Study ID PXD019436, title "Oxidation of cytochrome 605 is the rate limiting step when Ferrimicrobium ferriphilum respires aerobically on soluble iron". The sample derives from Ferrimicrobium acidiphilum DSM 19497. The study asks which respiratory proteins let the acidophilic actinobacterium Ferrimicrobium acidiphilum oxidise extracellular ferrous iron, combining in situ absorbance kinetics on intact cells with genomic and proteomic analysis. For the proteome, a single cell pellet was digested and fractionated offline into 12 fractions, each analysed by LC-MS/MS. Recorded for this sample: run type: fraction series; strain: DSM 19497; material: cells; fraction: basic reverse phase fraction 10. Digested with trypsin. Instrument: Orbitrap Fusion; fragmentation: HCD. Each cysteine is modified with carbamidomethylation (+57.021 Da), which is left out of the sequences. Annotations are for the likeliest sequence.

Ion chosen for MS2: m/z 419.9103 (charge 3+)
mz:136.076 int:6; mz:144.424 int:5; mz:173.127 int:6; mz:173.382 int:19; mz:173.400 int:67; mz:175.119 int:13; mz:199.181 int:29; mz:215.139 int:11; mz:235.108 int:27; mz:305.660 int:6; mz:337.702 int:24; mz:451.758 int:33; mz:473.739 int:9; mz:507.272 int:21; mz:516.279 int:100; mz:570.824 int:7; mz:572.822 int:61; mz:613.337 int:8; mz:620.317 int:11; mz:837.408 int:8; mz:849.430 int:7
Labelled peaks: y1 = 175.119; y5 2+ = 337.702; y7 2+ = 451.758; y8 2+ = 516.279; y9 2+ = 572.822; y8-H2O 2+ = 507.272; a2 = 199.181
Top hit: LLELDTELRR, very strong, 99%
Elemental formula: C54H96N16O18
Calculated mass: 1256.7089 Da
Matched intensity: 59%
Bonds covered: 5 of 9
Source protein: Serine--tRNA ligase (serS, A0A0D8FR43)
Location: 31-40
Protein's organism: Ferrimicrobium acidiphilum
Precursor neutral mass: 1256.709 Da
Stretches of unproven order: L4-D5, T6-R9